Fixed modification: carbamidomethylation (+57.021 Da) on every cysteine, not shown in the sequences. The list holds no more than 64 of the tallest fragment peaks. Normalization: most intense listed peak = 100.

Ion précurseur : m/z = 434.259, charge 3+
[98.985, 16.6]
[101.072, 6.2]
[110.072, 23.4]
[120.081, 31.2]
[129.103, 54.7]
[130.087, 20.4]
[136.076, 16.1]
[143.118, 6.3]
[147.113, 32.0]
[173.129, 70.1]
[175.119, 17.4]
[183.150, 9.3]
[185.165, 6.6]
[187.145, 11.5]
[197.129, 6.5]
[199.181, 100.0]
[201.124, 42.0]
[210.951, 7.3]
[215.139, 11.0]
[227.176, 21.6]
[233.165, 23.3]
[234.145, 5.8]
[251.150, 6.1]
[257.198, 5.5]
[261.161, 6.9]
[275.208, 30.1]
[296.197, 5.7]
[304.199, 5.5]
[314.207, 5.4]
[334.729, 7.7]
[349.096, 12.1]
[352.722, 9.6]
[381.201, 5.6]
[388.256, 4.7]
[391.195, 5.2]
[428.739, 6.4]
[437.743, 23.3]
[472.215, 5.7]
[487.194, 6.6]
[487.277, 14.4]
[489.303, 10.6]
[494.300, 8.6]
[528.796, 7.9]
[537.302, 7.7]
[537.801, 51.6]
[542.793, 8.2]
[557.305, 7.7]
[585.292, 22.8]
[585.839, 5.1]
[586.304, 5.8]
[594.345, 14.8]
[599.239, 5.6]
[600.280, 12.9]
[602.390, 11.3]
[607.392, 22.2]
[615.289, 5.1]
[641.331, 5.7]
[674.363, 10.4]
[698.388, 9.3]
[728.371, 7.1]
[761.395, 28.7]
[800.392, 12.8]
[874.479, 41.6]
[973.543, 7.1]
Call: LLTVLSHFDKK
Confidence: near certain
Modified residues: none | Intensity explained: 68% | Bond coverage: 9 of 10 | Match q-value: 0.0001 | Protein: Sister chromatid cohesion protein PDS5 (PDS5, Q04264) | Location: 490-500 | Protein's organism: Saccharomyces cerevisiae
Annotation:
147.11 y1
275.21 y2
537.30 y4
674.36 y5
761.40 y6
381.20 y6++
874.48 y7
437.74 y7++
973.54 y8
487.28 y8++
537.80 y9++
594.35 y10++
227.18 b2
129.10 y1-H2O
130.09 y1-NH3
257.20 y2-H2O
428.74 y7-H2O++
528.80 y9-H2O++
199.18 a2
173.13 TV-CO internal
187.15 LT-CO internal
197.13 LT-H2O internal
201.12 TV internal
215.14 LT internal
296.20 LTV-H2O internal
314.21 LTV internal
391.20 FDK internal
487.19 SHFD internal
110.07 imm. H
120.08 imm. F

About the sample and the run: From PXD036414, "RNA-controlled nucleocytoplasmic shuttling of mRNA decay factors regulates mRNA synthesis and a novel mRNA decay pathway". The sample originates from Saccharomyces cerevisiae. Recorded for this sample: treatment: anti-FLAG pull-down (bait Xrn1-FLAG); extract: SDS-PAGE in-gel tryptic digest. Cleaved with trypsin. Recorded with HCD fragmentation (instrument: Q Exactive).